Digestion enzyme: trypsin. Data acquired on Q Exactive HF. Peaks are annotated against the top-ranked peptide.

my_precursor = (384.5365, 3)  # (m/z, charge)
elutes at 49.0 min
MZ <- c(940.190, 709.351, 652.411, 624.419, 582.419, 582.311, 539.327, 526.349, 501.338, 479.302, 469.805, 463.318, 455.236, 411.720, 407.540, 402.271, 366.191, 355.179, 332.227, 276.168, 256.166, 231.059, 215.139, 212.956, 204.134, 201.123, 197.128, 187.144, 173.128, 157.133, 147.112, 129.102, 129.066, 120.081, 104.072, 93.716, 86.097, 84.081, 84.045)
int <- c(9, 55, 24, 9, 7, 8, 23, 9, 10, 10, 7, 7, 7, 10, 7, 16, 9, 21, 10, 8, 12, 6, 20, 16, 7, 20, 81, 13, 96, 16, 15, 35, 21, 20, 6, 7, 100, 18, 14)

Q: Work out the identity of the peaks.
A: 147.112 = y1; 204.134 = y2; 332.227 = y3; 479.302 = y4; 709.351 = y6; 355.179 = y6²⁺; 411.720 = y7²⁺; 455.236 = y8²⁺; 129.102 = y1-H2O; 215.139 = a2; 84.045 = immonium E-H2O; 84.081 = immonium K-NH3; 86.097 = immonium L/I; 120.081 = immonium F

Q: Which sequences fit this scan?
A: EISLDDFKGK
Assignment confidence: high
Another precursor seems to contribute: TLRPALVGVVK (3+), giving 402.271 = y4; 501.338 = y5; 539.327 = b5; 652.411 = b6